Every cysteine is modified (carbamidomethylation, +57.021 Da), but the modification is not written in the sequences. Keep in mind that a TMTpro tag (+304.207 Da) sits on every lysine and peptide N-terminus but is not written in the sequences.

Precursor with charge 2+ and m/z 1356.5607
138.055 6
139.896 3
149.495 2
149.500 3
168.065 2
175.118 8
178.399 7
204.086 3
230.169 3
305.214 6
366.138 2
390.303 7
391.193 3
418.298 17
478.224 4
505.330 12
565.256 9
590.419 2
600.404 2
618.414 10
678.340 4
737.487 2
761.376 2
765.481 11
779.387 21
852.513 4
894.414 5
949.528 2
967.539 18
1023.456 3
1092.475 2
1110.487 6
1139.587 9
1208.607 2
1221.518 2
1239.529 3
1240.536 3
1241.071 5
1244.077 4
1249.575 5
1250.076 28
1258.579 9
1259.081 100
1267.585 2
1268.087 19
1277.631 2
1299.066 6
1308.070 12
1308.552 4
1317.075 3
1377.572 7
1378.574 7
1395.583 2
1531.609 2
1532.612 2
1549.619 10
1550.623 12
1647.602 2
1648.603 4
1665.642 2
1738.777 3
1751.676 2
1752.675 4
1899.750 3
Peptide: LSLFSDGDS[Phospho]S[Phospho]ESEDTLSSSER 98%
Modifications: phosphorylation on S9 and phosphorylation on S10; Elemental formula: C98[13C]7H169N25[15N]2O52P2; Explained intensity: 40%; Bond coverage: 17 of 20; Source protein: Serine/threonine-protein kinase VRK3 (VRK3, Q8IV63); Protein positions: 74-94; Measured neutral mass: 2711.107 Da
Explained peaks: 175.118 [y1], 305.214 [cleaved tag], 390.303 [a1], 391.193 [y3], 418.298 [b1], 478.224 [y4], 505.330 [b2], 565.256 [y5], 590.419 [a3], 600.404 [b3-H2O], 618.414 [b3], 678.340 [y6], 737.487 [a4], 761.376 [y7-H2O], 765.481 [b4], 779.387 [y7], 852.513 [b5], 894.414 [y8], 949.528 [b6-H2O], 967.539 [b6], 1023.456 [y9], 1092.475 [y10-H2O], 1110.487 [y10], 1139.587 [b8], 1208.607 [b9-H3PO4], 1221.518 [y11-H2O], 1239.529 [y11], 1240.536 [y11 M+1], 1308.552 [y12-H3PO4], 1647.602 [y15-H3PO4], 1648.603 [y15-H3PO4 M+1]

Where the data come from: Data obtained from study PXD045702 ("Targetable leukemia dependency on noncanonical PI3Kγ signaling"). The sample analysed here came from Homo sapiens. Sample conditions: extract: phosphopeptide enrichment (Fe-NTA). Proteins were digested with trypsin. Which instrument and fragmentation? Orbitrap Fusion Lumos and HCD.